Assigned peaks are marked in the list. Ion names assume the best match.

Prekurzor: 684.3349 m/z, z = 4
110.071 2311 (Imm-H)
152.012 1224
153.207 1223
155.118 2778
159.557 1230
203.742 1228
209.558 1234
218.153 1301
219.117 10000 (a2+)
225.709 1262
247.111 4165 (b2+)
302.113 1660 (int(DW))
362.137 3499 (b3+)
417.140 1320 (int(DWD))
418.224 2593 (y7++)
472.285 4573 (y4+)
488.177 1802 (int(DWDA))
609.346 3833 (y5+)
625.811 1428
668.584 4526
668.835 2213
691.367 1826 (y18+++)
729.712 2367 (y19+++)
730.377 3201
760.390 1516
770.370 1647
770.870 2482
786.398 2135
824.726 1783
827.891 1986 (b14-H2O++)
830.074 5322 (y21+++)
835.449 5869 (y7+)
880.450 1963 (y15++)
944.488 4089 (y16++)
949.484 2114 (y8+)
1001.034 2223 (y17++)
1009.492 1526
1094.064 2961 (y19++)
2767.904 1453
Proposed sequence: M[+15.9949]VDWDAIQAFRDHALNPEHPVTR
Chance of being right: 0.99
Chemical formula: C120H180N36O36S | Matched intensity: 65% | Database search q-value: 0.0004 | From protein: Pyruvate:ferredoxin oxidoreductase (nifJ, A0A4P9C5U9) | Residues: 194-216 | Taxon: Eubacterium maltosivorans | Order not fixed by the main ion series: M1-V2, A9-L15, P17-E18, P20-R23

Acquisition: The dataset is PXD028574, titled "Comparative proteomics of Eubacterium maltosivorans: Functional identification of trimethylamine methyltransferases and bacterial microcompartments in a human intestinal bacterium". The sample was prepared from Eubacterium maltosivorans. Conditions of this sample: material: cells; medium: basal medium with 2.5 g/L peptone and 2.5 g/L yeast extract; treatment: betaine; dose: 20 mM; time: late exponential phase. Proteolytic enzyme: trypsin. Precursors were fragmented using HCD; instrument: Orbitrap Exploris 480.